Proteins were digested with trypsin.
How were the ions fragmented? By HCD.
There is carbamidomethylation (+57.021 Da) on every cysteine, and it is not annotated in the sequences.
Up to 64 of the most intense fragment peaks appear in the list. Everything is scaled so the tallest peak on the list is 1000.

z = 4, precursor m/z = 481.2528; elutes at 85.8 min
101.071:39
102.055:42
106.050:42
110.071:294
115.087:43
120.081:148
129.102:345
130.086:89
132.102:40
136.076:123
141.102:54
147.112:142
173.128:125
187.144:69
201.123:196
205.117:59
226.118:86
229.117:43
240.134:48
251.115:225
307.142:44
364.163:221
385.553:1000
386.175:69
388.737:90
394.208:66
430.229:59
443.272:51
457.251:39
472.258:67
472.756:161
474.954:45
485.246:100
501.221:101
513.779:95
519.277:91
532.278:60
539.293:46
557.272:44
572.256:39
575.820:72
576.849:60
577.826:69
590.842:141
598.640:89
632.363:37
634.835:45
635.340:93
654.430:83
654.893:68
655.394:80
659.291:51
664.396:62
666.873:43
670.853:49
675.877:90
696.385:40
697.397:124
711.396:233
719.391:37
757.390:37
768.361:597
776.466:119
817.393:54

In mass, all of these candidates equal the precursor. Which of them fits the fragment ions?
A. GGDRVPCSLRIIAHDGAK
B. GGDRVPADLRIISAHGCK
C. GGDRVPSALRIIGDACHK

Best fit: B

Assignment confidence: high, 90%
Marked peaks:
Imm-H 110.071
y1-H2O 129.102
y1-NH3 130.086
y1 147.112
internal-IS-CO 173.128
internal-IS 201.123
internal-DL 229.117
y4 2+ 251.115
y2 307.142
y3 364.163
y10 3+ 385.553
b4 386.175
a5 457.251
b5 485.246
y4 501.221
b10 2+ 519.277
b16 3+ 539.293
y5 572.256
b11 2+ 575.820
y10 2+ 577.826
b12 2+ 632.363
y11 2+ 635.340
y6 659.291
b13-H2O 2+ 666.873
y12 2+ 670.853
b13 2+ 675.877
b14 2+ 711.396
y13 2+ 719.391
b8 768.361